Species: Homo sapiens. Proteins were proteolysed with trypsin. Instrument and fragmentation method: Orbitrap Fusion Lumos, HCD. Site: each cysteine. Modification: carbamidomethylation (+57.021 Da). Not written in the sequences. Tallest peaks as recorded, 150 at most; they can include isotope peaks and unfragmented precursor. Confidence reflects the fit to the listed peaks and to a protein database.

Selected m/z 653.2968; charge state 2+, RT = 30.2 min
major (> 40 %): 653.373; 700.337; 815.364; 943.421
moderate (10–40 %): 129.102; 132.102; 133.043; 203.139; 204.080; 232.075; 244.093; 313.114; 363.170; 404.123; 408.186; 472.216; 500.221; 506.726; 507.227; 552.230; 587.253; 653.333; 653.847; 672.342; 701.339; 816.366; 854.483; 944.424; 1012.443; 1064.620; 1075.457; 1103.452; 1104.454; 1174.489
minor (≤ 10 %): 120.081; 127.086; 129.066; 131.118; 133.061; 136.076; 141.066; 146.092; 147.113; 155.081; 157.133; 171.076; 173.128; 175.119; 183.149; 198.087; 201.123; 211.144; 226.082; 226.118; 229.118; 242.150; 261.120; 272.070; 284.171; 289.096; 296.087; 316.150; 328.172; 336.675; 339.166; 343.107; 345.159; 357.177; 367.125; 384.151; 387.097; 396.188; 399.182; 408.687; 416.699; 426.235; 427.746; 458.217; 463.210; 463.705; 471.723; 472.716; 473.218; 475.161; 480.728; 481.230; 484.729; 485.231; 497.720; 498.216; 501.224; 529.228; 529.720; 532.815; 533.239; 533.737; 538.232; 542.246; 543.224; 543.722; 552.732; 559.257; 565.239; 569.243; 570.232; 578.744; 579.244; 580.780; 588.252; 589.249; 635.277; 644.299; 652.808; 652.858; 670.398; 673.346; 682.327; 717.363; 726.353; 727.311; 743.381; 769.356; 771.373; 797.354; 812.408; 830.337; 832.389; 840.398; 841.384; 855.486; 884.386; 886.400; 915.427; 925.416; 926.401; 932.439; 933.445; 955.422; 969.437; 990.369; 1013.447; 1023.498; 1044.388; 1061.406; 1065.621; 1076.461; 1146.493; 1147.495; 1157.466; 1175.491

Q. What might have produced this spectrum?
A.
1) GNRGDSIDQCAL | 99%

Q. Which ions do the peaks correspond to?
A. 132.102 -> y1; 203.139 -> y2; 363.170 -> y3; 328.172 -> b3; 500.221 -> b5; 587.253 -> b6; 700.337 -> b7; 815.364 -> b8; 408.186 -> b8^2; 943.421 -> b9; 472.216 -> b9^2; 1103.452 -> b10; 552.230 -> b10^2; 1174.489 -> b11; 345.159 -> y3-18; 473.218 -> y4-18; 569.243 -> b6-18; 570.232 -> b6-17; 682.327 -> b7-18; 797.354 -> b8-18; 399.182 -> b8-18^2; 925.416 -> b9-18; 926.401 -> b9-17; 463.210 -> b9-18^2; 463.705 -> b9-17^2; 543.224 -> b10-18^2; 1157.466 -> b11-17; 578.744 -> b11-18^2; 559.257 -> a6; 672.342 -> a7; 915.427 -> a9; 1075.457 -> a10; 1146.493 -> a11; 173.128 -> int(SI-28); 201.123 -> int(SI); 204.080 -> int(CA-28); 229.118 -> int(ID); 232.075 -> int(CA); 244.093 -> int(DQ); 289.096 -> int(QC); 316.150 -> int(DSI); 357.177 -> int(IDQ); 404.123 -> int(DQC); 475.161 -> int(DQCA); 133.043 -> imm. C(cam); 408.687 -> b8^2 iso1; 472.716 -> b9^2 iso1; 501.224 -> b5 iso1; 543.722 -> b10-18^2 iso1; 552.732 -> b10^2 iso1; 579.244 -> b11-18^2 iso1; 588.252 -> b6 iso1; 673.346 -> a7 iso1; 701.339 -> b7 iso1; 816.366 -> b8 iso1; 944.424 -> b9 iso1; 1076.461 -> a10 iso1; 1104.454 -> b10 iso1; 1147.495 -> a11 iso1; 1175.491 -> b11 iso1